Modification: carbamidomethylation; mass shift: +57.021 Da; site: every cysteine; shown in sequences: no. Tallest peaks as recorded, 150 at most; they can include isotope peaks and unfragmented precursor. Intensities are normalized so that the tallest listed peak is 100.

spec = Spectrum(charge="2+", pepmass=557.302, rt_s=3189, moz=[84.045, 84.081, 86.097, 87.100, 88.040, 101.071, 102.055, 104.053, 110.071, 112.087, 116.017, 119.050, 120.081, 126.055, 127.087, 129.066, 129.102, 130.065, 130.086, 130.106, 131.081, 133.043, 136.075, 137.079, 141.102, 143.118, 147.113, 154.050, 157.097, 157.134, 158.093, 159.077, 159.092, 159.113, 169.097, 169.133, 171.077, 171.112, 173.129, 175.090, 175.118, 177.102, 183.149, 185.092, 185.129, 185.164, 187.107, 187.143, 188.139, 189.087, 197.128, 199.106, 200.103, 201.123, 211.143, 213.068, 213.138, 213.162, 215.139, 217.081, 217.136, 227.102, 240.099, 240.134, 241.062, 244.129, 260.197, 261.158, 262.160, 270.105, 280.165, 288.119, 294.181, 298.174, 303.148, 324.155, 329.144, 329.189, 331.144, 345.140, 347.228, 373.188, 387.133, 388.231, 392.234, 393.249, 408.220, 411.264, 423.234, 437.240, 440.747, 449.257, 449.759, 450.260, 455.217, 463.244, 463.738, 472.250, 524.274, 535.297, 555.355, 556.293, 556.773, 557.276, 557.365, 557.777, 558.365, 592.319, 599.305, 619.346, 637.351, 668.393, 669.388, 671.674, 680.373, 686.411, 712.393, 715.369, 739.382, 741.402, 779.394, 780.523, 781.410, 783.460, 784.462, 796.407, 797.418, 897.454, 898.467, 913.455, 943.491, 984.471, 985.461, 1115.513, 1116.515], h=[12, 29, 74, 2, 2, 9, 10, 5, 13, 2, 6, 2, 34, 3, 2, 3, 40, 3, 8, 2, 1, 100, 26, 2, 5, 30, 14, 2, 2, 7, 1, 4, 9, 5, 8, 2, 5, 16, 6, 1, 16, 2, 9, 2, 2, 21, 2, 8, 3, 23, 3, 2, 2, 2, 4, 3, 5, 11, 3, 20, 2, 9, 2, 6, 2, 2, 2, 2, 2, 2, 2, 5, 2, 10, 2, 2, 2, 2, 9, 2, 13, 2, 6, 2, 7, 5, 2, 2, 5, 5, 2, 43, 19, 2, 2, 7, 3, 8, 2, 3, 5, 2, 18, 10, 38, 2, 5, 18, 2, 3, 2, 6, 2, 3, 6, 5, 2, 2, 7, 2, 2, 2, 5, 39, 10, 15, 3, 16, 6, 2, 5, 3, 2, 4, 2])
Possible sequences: {"GLCPEPISLK": 0.99}
Chemical formula: C49H84N12O15S | Cleavages seen: 6 of 9 | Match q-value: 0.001 | Species: Dreissena polymorpha | Measured neutral mass: 1112.589 Da | Order taken from the database: G1-L2, E5-I7
Peaks accounted for: 147.113 [y1] | 260.197 [y2] | 347.228 [y3] | 686.411 [y6] | 783.460 [y7] | 392.234 [y7++] | 943.491 [y8] | 472.250 [y8++] | 171.112 [b2] | 331.144 [b3] | 129.102 [y1-H2O] | 130.086 [y1-NH3] | 668.393 [y6-H2O] | 669.388 [y6-NH3] | 463.244 [y8-H2O++] | 463.738 [y8-NH3++] | 143.118 [a2] | 303.148 [a3] | 280.165 [internal PIS-H2O] | 298.174 [internal PIS] | 324.155 [internal PEP] | 387.133 [internal CPE] | 437.240 [internal PEPI] | 524.274 [internal PEPIS] | 637.351 [internal PEPISL] | 84.045 [Imm-E-H2O] | 84.081 [Imm-K-NH3] | 86.097 [Imm-L/I] | 102.055 [Imm-E] | 133.043 [Imm-C(cam)] | 87.100 [Imm-L/I isotope] | 130.106 [y1-H2O isotope] | 784.462 [y7 isotope]

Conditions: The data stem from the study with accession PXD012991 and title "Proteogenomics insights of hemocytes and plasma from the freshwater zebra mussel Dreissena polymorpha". The sample is from Dreissena polymorpha. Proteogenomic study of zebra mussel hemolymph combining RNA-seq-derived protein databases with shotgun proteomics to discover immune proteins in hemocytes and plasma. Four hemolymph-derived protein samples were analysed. Protein digestion was performed with trypsin. MS instrument: Q Exactive.